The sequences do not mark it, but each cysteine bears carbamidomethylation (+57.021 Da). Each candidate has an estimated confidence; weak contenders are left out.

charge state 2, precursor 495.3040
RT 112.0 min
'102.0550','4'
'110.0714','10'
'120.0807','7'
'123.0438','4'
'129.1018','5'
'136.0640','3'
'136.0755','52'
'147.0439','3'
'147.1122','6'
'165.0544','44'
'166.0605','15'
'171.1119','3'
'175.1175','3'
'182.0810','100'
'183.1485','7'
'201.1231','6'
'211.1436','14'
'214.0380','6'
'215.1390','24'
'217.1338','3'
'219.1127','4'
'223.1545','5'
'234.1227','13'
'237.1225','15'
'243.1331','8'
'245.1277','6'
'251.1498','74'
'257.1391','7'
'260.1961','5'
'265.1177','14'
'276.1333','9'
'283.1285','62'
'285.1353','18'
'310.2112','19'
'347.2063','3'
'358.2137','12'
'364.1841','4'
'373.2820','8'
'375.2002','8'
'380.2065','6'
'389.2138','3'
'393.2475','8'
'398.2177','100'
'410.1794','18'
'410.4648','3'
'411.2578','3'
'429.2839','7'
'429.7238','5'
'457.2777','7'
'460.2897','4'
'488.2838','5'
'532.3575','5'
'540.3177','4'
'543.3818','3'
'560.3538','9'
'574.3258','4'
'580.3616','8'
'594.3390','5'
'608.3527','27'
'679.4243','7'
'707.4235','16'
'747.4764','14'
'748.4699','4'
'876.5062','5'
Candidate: LEGFAVLLK (90%)
PTMs: none; Molecular formula: C48H80N10O12; Theoretical neutral mass: 988.5957 Da; Mass error: -2.3 ppm; Explained intensity: 10%; Backbone bonds with an ion: 6 of 8; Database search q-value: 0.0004; Protein: UspA domain-containing protein (DPMN_016795, A0A9D4S5V4); Residues: 84-92; Observed mass: 988.593 Da
Interpreted peaks: 102.0550 (E immonium) | 120.0807 (F immonium) | 129.1018 (y1-H2O) | 147.1122 (y1) | 215.1390 (a2) | 243.1331 (b2) | 260.1961 (y2) | 373.2820 (y3) | 543.3818 (y5) | 747.4764 (y7) | 876.5062 (y8)

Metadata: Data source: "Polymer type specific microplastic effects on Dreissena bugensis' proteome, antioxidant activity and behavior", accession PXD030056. The analysed material came from Dreissena rostriformis bugensis. Recorded for this sample: material: digestive gland. The digest was prepared with trypsin. Mass spectrometer: Q Exactive HF-X.